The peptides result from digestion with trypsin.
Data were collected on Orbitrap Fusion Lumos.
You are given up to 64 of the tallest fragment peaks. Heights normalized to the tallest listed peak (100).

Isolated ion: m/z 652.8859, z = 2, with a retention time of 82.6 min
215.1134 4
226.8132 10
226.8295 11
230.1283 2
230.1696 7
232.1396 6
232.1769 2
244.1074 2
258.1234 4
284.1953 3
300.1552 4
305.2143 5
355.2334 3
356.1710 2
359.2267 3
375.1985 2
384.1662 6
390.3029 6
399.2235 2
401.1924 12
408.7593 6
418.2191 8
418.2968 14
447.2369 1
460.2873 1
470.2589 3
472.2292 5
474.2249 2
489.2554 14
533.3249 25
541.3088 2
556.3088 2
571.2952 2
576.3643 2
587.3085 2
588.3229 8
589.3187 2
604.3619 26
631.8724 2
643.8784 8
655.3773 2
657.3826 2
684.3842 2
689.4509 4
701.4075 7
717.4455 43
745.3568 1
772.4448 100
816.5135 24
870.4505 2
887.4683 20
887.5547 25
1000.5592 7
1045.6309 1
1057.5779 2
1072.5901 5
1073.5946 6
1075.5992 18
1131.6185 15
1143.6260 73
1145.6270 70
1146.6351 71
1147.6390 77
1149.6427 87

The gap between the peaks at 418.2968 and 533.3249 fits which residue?
The spacing of 115.0281 matches aspartate (D), whose residue mass is 115.0269.

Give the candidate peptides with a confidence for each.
{"(+304.21)-LDAIVAWGR": "almost certain, 99%"}

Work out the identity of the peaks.
y2-NH3 (215.1134), internal-AW-CO (230.1283), y2 (232.1396), internal-WG (244.1074), internal-AW (258.1234), internal-AIV (284.1953), internal-DAI (300.1552), whole tag (305.2143), internal-AIVA (355.2334), a1 (390.3029), internal-DAIV (399.2235), y3-NH3 (401.1924), y3 (418.2191), b1 (418.2968), y4-NH3 (472.2292), y4 (489.2554), b2 (533.3249), y5-NH3 (571.2952), a3 (576.3643), y5 (588.3229), b3 (604.3619), precursor-H2O²⁺ (643.8784), y6-NH3 (684.3842), a4 (689.4509), y6 (701.4075), b4 (717.4455), y7 (772.4448), b5 (816.5135), y8-NH3 (870.4505), y8 (887.4683), b6 (887.5547)

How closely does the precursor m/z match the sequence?
Calc. m/z 652.8859, error 0.0 ppm.

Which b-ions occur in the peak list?
b1, b2, b3, b4, b5 and b6.

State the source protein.
NADH-quinone oxidoreductase subunit B (nuoB, Q6MIR4), residues 34 to 42.